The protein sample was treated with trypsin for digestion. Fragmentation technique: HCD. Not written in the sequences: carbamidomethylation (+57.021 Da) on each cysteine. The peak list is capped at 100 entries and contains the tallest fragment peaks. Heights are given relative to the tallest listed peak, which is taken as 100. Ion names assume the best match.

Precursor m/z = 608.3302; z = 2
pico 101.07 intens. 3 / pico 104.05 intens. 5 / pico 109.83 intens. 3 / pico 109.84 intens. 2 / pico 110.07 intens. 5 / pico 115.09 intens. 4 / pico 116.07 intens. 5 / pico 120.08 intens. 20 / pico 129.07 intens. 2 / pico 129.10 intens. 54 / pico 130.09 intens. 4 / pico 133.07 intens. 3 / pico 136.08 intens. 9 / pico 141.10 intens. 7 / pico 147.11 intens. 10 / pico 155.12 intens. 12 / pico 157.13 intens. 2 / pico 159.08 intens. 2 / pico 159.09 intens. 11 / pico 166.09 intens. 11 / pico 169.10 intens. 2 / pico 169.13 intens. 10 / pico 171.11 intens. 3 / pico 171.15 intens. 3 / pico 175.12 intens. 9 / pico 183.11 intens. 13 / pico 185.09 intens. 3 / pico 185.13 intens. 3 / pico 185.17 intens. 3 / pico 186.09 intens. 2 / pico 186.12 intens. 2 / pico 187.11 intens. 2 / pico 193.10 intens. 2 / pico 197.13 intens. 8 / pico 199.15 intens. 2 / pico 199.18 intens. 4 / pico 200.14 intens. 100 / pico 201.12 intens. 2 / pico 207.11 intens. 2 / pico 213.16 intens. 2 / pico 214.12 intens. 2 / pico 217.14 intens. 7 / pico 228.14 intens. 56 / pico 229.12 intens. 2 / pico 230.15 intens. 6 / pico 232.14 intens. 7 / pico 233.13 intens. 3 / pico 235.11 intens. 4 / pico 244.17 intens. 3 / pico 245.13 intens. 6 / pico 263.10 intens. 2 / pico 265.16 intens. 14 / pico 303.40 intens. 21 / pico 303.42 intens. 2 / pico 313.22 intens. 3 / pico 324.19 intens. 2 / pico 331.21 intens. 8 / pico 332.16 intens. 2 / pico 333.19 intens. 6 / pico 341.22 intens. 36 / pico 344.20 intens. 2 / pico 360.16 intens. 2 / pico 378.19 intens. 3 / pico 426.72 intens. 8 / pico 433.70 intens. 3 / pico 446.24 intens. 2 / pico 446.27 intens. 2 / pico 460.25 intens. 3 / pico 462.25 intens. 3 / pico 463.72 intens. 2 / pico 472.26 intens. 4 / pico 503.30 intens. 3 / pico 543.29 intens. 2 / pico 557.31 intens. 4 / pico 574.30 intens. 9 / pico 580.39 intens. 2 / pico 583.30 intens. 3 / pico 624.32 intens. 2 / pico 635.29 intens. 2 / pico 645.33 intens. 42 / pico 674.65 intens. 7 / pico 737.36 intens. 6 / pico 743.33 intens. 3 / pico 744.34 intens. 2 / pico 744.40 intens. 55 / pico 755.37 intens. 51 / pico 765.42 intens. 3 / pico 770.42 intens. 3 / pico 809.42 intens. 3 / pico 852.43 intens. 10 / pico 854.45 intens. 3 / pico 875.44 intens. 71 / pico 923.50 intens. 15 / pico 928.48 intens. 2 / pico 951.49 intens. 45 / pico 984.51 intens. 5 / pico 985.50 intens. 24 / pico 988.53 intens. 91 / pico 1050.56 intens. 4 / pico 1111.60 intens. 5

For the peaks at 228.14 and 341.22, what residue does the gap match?
For a gap of 113.08, the match is leucine or isoleucine (L/I), with residue mass 113.08.

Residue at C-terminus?
R (arginine).

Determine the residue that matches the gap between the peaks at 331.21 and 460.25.
Here the gap is 129.04, a match for glutamate (E) with its residue mass of 129.04.

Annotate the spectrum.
{"104.05": "Imm-M", "171.11": "int(VA)", "175.12": "y1", "186.09": "int(AN)", "200.14": "a2", "201.12": "int(EV-CO)", "217.14": "int(LM-CO)", "228.14": "b2", "229.12": "int(EV)", "232.14": "y2", "245.13": "int(LM)", "313.22": "a3", "324.19": "b3-NH3", "331.21": "y3", "341.22": "b3", "344.20": "int(LMV)", "460.25": "y4", "472.26": "b4", "574.30": "y5", "645.33": "y6", "744.40": "y7", "875.44": "y8", "988.53": "y9"}

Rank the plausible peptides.
#1 NILMVANEVGR | 0.99

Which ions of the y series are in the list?
y1, y2, y3, y4, y5, y6, y7, y8 and y9.

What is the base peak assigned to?
m/z 200.14 is identified as a2, representing the first 2 residues (NI), charge 1+, minus CO.

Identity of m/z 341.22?
m/z 341.22 corresponds to b3, i.e. the first 3 residues (NIL), charge 1+.

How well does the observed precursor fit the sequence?
The calculated m/z is 608.3293, so the error is +1.4 ppm.